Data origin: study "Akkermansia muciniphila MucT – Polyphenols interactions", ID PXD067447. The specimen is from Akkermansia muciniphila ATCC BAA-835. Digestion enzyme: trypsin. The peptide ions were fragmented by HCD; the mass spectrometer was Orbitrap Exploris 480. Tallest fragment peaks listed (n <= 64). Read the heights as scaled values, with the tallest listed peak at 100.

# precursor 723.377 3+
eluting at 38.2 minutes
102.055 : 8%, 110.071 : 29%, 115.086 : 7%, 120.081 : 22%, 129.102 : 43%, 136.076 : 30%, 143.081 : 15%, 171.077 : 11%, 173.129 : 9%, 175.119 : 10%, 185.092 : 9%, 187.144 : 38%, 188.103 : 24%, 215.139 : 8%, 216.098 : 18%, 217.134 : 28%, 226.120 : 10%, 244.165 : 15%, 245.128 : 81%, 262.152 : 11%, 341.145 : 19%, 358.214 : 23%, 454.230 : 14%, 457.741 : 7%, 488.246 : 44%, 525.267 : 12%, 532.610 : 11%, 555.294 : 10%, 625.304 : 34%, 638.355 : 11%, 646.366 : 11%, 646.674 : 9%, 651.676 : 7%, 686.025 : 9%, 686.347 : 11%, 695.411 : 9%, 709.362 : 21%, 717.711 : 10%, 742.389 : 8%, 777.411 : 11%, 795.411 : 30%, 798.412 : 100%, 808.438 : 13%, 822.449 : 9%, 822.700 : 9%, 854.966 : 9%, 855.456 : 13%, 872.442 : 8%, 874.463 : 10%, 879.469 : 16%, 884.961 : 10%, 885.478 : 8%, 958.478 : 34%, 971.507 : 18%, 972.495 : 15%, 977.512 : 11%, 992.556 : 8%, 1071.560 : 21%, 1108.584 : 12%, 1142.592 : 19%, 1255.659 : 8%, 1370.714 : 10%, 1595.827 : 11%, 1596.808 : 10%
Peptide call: NTPFIPQDLALYAVHPESR
How sure: almost certain, 99%
Modifications: none; Elemental formula: C99H150N26O29; Calculated mass: 2167.1062 Da; Explained intensity: 60%; Measured neutral mass: 2167.109 Da
Peak annotations:
ion	m/z
b7	798.41
y2-NH3	245.13
y4	488.25
y5	625.30
y8	958.48
Y immonium	136.08
y7	795.41
H immonium	110.07
a2	188.10
PFI internal	358.21
F immonium	120.08
y9	1071.56
PQD internal	341.15
y10	1142.59
b2	216.10
IPQD internal	454.23
PQDLA internal	525.27
y14	1595.83
y7-H2O	777.41
PQDLAL internal	638.36
y2	262.15
PQ internal	226.12
y1	175.12
y12	1370.71
b5-H2O	555.29
precursor-NH3+++	717.71
y15++	854.97
y11	1255.66
E immonium	102.06
y17+++	651.68